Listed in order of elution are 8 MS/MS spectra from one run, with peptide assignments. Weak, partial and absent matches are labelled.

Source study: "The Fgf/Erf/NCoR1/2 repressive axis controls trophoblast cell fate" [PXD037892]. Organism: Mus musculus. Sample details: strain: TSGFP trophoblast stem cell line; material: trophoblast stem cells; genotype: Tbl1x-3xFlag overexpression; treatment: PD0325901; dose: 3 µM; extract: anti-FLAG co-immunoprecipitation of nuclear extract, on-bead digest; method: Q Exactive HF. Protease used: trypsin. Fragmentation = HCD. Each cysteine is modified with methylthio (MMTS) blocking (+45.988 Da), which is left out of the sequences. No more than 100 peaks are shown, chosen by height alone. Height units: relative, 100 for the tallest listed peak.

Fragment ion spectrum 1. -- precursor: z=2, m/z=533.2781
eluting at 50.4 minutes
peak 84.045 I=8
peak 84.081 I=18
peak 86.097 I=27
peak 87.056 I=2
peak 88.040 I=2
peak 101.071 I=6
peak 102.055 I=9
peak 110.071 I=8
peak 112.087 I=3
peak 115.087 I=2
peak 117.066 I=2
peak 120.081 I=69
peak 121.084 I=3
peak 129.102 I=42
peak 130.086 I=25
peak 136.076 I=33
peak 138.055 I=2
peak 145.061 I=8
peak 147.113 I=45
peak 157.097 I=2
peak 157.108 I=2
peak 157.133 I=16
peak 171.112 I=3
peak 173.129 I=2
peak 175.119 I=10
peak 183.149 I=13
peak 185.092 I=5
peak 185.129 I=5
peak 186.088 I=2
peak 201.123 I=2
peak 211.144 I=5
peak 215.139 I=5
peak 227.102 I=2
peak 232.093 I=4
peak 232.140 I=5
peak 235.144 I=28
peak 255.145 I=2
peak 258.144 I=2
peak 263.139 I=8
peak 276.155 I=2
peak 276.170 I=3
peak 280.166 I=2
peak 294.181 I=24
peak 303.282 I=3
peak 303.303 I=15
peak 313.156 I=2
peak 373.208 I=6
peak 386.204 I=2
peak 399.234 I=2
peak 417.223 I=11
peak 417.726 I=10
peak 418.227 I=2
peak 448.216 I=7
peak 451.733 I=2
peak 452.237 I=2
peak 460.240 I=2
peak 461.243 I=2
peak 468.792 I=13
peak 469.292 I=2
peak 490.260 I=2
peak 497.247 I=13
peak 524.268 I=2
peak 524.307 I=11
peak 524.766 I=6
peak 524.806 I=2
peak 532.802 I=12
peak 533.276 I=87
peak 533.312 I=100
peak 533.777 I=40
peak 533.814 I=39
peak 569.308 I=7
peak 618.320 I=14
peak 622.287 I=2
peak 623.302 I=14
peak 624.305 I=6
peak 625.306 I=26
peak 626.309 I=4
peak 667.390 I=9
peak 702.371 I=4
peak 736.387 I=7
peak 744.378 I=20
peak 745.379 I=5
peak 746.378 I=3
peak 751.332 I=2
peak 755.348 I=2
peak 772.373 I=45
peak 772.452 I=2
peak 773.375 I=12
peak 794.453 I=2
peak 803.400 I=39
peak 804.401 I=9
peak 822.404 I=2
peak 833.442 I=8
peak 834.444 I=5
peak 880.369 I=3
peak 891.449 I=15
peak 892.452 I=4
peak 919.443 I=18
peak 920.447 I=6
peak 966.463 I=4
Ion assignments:
147.11	y1 +K
294.18	y2 +F
569.31	y5 +GAF
497.25	b4
625.31	b6 +GA
313.16	b6++
772.37	b7 +F
919.44	b8 +F
129.10	y1-H2O
130.09	y1-NH3
276.17	y2-H2O
755.35	b7-NH3
744.38	a7
891.45	a8
524.27	precursor-H2O++
524.77	precursor-NH3++
533.28	precursor++
84.05	imm(Q-NH3)
84.08	imm(K-NH3)
88.04	imm(D)
101.07	imm(Q)
112.09	imm(R-NH3)
120.08	imm(F)
121.08	imm(F) isotope
533.78	precursor++ isotope
626.31	b6 isotope
745.38	a7 isotope
773.38	b7 isotope
892.45	a8 isotope
920.45	b8 isotope
Leading candidate: RPQDGAFFK
Estimated probability: 0.45
Alternative assignments: something unlisted [0.55]
Probable second peptide in the scan: VYGQGLSEGR/2 at m/z 533.27, with y1 175.12, y2 232.14, b2 263.14, b4 448.22, b6 618.32, y7 746.38, y8 803.40, y9 966.46

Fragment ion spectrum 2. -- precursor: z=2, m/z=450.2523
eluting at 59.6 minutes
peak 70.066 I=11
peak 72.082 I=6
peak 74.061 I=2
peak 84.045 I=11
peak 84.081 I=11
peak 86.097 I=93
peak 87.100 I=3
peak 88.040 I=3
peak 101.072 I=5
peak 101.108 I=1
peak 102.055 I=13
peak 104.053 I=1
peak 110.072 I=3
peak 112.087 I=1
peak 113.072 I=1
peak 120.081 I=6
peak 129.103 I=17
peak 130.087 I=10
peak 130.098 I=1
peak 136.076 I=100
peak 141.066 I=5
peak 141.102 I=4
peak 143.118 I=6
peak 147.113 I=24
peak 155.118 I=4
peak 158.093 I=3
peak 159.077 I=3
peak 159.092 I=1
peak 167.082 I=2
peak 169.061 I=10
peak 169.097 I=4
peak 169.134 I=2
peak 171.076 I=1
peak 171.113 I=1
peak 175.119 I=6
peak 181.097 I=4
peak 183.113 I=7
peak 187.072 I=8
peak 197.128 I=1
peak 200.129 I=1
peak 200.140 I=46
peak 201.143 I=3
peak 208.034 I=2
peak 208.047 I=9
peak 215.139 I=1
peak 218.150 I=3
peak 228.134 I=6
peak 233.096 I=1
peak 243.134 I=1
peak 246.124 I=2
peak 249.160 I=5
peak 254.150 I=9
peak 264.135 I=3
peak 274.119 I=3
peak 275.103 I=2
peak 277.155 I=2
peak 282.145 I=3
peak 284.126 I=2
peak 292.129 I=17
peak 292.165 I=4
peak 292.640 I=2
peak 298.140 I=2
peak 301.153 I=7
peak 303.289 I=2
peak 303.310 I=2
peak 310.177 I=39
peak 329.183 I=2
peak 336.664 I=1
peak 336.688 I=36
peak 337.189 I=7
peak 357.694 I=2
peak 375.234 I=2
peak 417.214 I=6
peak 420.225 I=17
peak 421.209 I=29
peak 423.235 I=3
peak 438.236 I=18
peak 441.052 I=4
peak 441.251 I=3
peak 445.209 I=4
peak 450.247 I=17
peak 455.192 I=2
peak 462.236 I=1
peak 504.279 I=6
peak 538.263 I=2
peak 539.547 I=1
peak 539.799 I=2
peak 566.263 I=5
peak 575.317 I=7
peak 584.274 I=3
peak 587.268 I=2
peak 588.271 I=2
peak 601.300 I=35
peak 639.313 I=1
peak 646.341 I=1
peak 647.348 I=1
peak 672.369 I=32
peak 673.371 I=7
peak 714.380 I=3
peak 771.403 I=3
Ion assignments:
175.12	y1 +R
375.23	y3 +IS
504.28	y4 +E
575.32	y5 +A
672.37	y6 +P
336.69	y6++
228.13	b2 +NL
158.09	y1-NH3
200.14	a2
298.14	int. PAE
70.07	imm(P)
84.05	imm(E-H2O)
86.10	imm(L/I)
102.06	imm(E)
112.09	imm(R-NH3)
87.10	imm(L/I) isotope
201.14	a2 isotope
337.19	y6++ isotope
673.37	y6 isotope
Leading candidate: NLPAEISR
Estimated probability: 0.70
Alternative assignments: something unlisted [0.30]

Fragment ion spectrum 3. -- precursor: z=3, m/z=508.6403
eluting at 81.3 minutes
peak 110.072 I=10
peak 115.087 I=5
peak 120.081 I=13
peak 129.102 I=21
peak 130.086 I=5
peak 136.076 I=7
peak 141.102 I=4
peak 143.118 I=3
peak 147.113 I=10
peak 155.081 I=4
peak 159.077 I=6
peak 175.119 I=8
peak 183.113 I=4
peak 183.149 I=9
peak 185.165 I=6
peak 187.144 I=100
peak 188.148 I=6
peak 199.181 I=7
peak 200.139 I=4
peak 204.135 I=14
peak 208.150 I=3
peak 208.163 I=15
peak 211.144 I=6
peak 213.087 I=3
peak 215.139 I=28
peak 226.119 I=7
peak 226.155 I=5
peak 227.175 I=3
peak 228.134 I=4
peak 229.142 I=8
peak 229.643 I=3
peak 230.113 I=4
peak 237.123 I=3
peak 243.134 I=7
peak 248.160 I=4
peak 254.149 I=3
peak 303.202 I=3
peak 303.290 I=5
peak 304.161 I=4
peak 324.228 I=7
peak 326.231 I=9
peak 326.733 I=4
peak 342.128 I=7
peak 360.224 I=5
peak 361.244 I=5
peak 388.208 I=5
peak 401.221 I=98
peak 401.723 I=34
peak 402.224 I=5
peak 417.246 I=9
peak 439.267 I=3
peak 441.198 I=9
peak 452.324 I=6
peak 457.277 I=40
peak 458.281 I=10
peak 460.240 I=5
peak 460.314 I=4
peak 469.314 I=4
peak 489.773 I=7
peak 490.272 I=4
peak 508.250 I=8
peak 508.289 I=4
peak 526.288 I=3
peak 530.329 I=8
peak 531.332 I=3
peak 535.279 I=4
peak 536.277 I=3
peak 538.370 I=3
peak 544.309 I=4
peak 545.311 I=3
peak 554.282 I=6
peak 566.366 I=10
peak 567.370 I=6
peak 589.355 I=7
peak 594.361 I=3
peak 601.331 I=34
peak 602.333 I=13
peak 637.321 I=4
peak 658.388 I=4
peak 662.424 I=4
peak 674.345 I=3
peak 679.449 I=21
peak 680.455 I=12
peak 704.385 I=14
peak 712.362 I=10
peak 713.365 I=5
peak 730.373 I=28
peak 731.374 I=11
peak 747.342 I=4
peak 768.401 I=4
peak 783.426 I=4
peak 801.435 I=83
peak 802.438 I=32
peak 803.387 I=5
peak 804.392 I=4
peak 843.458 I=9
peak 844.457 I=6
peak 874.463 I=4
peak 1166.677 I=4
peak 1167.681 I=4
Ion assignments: none
Leading candidate: no peptide assigned
A peptide near this m/z would explain some peaks: LNKPILLEGSPGVGK/3 at m/z 507.97, with y1 147.11, y2 204.14, b2 228.13, y3 303.20, y4 360.22, y5 457.28, y6 544.31, b5 566.37, y7 601.33, b6 679.45, y8 730.37, y9 843.46, y12 1166.68

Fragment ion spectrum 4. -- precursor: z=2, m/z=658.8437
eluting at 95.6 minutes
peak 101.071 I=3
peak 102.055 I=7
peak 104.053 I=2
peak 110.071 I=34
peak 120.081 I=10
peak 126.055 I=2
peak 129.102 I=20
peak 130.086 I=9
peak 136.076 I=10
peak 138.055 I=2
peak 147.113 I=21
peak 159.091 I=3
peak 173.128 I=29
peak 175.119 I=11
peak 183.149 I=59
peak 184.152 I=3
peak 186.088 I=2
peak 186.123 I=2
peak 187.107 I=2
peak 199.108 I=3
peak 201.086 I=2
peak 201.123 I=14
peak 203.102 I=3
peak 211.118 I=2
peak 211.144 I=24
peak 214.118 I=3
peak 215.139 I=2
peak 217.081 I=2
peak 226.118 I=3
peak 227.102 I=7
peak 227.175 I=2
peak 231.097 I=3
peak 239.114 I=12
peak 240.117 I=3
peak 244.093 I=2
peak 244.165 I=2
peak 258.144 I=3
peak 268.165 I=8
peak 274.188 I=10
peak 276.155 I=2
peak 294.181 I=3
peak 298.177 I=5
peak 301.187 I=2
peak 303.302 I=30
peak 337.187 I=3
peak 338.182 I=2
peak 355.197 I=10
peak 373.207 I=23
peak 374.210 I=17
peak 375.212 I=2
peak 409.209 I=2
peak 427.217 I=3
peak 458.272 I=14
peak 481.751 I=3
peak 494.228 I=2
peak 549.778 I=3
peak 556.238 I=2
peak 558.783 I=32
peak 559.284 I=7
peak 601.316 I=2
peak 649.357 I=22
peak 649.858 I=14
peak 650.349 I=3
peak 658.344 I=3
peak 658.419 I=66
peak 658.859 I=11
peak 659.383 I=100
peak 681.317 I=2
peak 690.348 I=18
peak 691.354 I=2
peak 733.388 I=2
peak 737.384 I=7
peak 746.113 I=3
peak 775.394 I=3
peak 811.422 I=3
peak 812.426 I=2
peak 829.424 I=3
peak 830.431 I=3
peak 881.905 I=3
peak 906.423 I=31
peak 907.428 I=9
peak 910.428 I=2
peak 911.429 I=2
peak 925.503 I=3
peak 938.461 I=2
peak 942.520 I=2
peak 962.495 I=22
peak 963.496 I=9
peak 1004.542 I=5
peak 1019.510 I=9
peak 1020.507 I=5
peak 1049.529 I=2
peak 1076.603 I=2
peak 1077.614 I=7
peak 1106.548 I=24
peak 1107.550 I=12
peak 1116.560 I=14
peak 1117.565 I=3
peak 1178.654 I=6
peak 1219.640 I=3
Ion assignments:
147.11	y1 +K
294.18	y2 +F
650.35	y5 +QDL
737.38	y6 +S
962.50	y8 +PQ
481.75	y8++
1049.53	y9 +S
1106.55	y10 +G
1219.64	y11 +L
211.14	b2 +PL
268.17	b3 +G
355.20	b4 +S
910.43	b9
129.10	y1-H2O
130.09	y1-NH3
601.32	y11-H2O++
337.19	b4-H2O
183.15	a2
258.14	int. LGS
556.24	int. PQSQD
101.07	imm(Q)
120.08	imm(F)
184.15	a2 isotope
911.43	b9 isotope
963.50	y8 isotope
1107.55	y10 isotope
Leading candidate: PLGSPQSQDLFK
Estimated probability: 0.90
Alternative assignments: none in contention
Share of listed intensity explained: 28%

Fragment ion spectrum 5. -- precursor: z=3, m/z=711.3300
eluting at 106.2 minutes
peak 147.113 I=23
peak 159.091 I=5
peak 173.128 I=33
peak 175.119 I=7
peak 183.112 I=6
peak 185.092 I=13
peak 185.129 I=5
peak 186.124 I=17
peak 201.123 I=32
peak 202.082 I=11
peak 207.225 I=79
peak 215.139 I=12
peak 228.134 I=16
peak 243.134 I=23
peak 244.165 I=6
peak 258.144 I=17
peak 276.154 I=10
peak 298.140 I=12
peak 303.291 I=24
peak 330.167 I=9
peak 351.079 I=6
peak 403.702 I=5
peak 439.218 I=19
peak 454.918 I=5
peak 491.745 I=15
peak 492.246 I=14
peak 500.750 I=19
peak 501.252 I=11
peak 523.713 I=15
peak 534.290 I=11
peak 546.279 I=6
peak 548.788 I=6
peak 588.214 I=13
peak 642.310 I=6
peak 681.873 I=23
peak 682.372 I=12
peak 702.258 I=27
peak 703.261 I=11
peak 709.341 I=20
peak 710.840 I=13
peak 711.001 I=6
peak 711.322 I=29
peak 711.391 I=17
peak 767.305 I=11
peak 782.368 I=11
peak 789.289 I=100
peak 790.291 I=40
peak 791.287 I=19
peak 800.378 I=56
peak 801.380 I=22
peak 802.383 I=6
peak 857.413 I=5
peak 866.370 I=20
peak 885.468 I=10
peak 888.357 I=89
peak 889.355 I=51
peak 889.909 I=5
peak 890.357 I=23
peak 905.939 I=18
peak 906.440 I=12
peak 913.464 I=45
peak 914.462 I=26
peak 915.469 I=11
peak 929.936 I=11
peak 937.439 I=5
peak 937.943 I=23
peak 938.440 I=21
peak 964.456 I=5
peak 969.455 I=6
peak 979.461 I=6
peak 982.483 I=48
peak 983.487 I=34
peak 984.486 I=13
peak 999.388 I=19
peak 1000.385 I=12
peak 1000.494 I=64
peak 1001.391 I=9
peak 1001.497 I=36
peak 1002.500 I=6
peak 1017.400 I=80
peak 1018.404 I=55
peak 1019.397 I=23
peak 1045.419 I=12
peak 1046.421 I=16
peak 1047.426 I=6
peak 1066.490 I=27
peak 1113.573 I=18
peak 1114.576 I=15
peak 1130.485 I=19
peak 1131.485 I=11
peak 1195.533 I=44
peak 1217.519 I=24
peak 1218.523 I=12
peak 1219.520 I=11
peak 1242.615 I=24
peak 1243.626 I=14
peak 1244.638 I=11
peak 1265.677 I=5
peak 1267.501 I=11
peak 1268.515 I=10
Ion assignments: none
Leading candidate: not identified

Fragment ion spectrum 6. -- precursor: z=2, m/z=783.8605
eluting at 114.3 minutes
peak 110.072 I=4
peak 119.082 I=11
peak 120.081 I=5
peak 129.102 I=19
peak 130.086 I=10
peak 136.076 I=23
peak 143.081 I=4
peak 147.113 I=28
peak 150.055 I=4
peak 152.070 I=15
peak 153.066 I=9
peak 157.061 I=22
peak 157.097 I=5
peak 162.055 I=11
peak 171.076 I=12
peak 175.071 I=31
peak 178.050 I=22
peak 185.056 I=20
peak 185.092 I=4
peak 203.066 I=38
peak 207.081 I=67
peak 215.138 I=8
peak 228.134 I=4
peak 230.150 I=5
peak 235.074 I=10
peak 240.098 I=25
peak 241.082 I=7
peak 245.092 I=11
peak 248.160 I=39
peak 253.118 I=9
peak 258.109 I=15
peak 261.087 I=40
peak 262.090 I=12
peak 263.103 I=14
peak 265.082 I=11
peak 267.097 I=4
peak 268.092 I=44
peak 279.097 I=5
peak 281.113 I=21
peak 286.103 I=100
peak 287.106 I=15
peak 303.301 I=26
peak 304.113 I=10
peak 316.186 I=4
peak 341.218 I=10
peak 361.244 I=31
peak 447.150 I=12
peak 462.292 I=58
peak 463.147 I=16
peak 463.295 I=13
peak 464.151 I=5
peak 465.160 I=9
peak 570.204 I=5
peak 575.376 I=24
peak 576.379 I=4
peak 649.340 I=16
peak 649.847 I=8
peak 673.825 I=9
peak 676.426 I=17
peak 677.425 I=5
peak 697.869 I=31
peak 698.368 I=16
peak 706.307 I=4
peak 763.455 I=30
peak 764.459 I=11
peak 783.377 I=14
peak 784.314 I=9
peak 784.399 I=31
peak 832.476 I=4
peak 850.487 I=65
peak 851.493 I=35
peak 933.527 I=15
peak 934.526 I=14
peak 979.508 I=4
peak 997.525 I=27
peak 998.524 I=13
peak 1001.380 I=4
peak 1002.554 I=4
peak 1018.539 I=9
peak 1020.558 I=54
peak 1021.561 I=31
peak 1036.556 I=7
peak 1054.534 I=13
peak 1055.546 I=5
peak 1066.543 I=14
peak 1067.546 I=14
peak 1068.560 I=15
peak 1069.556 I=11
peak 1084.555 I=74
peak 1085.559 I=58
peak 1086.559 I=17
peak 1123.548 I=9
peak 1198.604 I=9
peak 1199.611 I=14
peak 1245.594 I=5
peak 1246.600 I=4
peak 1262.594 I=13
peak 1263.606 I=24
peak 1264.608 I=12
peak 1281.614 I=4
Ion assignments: none
Leading candidate: no confident match

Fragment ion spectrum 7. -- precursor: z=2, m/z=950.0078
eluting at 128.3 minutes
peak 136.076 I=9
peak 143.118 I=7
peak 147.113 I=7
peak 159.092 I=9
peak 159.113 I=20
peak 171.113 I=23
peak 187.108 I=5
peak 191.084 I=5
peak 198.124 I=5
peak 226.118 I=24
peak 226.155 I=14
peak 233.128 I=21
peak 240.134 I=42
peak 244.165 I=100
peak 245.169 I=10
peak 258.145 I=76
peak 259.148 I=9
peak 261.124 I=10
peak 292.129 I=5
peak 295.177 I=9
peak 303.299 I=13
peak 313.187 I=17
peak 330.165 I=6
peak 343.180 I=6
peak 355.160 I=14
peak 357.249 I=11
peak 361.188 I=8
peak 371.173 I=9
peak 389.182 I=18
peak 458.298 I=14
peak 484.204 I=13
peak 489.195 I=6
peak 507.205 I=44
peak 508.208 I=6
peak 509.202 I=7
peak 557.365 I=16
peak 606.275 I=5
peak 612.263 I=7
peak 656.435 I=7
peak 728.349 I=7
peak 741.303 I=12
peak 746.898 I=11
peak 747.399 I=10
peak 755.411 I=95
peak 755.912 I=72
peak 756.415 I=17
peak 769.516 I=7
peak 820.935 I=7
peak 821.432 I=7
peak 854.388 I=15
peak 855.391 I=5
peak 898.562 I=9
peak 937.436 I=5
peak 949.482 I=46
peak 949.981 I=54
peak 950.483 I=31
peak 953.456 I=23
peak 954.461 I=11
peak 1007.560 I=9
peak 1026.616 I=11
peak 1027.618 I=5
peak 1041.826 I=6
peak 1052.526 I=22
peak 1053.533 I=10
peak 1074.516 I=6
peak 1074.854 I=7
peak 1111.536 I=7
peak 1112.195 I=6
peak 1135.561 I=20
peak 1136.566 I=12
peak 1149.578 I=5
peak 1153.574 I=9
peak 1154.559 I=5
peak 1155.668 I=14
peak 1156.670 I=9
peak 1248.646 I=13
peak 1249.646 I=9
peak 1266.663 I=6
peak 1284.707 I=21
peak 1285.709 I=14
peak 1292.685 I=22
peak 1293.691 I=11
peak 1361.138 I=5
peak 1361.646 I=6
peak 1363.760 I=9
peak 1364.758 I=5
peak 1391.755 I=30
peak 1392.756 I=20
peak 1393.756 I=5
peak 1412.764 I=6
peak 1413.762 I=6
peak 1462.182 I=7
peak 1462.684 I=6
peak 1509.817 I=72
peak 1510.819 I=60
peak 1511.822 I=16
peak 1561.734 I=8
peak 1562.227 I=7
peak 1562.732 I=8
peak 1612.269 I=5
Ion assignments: none
Leading candidate: no reliable match

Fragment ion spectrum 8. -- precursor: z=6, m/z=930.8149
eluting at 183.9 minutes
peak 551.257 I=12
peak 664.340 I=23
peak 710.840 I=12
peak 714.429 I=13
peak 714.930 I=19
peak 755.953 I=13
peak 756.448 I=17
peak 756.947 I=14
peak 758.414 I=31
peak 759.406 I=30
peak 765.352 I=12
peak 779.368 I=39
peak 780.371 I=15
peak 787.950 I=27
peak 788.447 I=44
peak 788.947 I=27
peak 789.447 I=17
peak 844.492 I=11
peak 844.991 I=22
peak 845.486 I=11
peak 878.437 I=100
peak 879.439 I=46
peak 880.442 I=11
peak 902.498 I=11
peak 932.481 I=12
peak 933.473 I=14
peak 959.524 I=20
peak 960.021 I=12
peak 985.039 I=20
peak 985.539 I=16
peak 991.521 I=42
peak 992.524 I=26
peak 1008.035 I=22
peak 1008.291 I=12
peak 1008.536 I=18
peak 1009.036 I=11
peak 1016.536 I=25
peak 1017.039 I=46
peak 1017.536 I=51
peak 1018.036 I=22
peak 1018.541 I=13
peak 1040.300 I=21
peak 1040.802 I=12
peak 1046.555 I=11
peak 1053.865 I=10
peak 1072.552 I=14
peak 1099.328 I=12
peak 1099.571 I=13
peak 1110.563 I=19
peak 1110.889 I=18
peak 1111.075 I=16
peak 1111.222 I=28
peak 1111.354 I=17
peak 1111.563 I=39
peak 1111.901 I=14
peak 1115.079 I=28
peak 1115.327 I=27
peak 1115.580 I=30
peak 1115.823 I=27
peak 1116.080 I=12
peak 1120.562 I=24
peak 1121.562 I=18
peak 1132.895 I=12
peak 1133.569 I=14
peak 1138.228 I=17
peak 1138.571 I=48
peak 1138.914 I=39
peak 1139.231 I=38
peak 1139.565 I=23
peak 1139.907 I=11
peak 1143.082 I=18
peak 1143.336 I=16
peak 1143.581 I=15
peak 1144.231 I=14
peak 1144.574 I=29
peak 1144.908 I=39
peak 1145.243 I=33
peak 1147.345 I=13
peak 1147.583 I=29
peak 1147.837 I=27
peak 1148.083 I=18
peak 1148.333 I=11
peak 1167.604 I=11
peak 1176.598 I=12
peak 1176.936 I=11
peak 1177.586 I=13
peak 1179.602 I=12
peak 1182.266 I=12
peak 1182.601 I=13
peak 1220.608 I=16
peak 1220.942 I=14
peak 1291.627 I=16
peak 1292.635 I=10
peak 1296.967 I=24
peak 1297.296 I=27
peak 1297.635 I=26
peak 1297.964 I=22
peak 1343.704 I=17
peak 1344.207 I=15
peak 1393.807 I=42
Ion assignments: none
Leading candidate: not identified